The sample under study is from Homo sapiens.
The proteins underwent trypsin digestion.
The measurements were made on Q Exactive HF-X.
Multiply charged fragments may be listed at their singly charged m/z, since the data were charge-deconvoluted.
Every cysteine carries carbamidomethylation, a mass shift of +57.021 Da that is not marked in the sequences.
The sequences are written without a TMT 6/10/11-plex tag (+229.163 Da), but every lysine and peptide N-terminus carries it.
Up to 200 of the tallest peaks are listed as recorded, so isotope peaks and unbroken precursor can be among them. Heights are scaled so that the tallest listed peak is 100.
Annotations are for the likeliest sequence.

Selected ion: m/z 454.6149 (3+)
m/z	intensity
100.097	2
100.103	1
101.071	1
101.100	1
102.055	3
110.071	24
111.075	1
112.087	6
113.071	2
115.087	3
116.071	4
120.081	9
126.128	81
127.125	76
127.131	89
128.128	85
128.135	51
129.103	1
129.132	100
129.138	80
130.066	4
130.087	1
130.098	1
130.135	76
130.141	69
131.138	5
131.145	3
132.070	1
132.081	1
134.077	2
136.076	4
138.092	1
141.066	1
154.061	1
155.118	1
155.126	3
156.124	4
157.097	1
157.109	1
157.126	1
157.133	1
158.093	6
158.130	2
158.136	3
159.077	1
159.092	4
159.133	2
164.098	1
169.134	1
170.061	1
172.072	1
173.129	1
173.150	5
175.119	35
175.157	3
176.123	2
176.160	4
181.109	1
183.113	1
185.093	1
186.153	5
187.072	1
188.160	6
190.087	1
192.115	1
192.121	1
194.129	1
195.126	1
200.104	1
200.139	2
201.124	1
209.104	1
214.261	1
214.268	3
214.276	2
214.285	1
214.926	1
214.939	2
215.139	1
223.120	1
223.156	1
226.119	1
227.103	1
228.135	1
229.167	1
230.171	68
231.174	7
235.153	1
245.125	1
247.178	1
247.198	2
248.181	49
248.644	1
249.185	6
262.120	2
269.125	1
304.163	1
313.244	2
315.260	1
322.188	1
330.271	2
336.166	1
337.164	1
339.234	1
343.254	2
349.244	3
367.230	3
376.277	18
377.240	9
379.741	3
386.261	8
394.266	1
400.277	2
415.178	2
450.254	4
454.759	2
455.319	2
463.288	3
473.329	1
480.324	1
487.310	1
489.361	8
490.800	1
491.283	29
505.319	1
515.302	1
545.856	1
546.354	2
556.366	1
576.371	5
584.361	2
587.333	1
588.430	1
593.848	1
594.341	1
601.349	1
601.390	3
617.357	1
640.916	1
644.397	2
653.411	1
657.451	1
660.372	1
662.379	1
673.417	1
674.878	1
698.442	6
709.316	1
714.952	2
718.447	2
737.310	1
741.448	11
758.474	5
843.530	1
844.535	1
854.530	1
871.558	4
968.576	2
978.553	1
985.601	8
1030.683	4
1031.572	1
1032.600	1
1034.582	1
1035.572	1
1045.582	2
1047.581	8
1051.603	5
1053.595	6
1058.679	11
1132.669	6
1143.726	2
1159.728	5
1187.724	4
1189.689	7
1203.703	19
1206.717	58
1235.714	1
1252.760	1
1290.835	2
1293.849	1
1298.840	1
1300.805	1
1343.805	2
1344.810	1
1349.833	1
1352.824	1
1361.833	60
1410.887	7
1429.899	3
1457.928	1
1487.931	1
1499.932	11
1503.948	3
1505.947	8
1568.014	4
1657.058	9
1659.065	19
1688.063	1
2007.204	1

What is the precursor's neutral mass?
(m/z − 1.00728) × 3 = 1360.823 Da.

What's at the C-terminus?
R, arginine.

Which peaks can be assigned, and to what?
175.119: y1, 304.163: y2, 758.474: y4, 379.741: y4++, 871.558: y5, 985.601: y6, 377.240: b1, 491.283: b2, 1058.679: b5, 1187.724: b6, 157.109: y1-H2O, 158.093: y1-NH3, 644.397: y3-NH3, 741.448: y4-NH3, 854.530: y5-NH3, 968.576: y6-NH3, 349.244: a1, 463.288: a2, 576.371: a3, 1030.683: a5, 1159.728: a6, 1361.833: prec, 584.361: internal PKE, 102.055: imm E, 112.087: imm R-NH3, 120.081: imm F, 230.171: intact tag, 126.128: reporter, 127.125: reporter, 127.131: reporter, 128.128: reporter, 128.135: reporter, 129.132: reporter, 129.138: reporter, 130.135: reporter, 130.141: reporter, 131.138: reporter, 131.145: reporter, 176.123: y1 isotope, 231.174: intact tag isotope

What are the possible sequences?
FNLPKER
How sure: high

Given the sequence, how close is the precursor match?
The calculated m/z is 454.6150, so the error is -0.3 ppm.

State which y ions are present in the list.
y1, y2, y4, y5 and y6.